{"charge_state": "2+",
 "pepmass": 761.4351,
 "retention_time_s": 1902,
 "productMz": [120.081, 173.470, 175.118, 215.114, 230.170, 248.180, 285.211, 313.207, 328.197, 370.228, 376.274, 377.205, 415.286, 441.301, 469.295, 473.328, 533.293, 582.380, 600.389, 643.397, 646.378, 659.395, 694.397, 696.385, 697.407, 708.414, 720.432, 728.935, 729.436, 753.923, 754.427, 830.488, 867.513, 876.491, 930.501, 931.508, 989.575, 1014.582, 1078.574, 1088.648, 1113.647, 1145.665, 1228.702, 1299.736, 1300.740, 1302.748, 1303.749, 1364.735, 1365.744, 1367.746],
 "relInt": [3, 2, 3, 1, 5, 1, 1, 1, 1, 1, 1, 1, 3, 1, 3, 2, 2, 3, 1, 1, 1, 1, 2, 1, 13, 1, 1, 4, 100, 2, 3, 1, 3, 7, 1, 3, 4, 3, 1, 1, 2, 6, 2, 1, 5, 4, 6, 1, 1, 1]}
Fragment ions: 120.081 imm(F), 175.118 y1, 215.114 y2-NH3, 230.170 intact tag, 328.197 y3-NH3, 370.228 b2-CH4SO, 377.205 b1, 469.295 b3-CH4SO, 533.293 b3, 582.380 b4-CH4SO, 646.378 b4, 697.407 b5-CH4SO, 729.436 precursor-CH4SO(2+), 754.427 b6-CH4SO, 867.513 b7-CH4SO, 876.491 y8, 931.508 b7, 989.575 y9, 1014.582 b8-CH4SO, 1078.574 b8, 1088.648 y10, 1113.647 b9-CH4SO, 1145.665 y11
Shortlist:
1. (tmt)-M(ox)GVLN(deam)GLFVLGR [90%]
Modified residues: a TMT 6/10/11-plex tag on the N-terminus, oxidation on M1 and deamidation on N5 | Cleavages seen: 7 of 11

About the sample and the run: Sample origin: Thermochaetoides thermophila. Sample details: strain: CGMCC 3.17990; material: mycelium; medium: CCM medium; time: 3 days growth; temperature: 30, 50 and 55 °C mixed in one TMT set; fraction: 3. Digestion: trypsin. Instrument = Q Exactive Plus; fragmentation = HCD.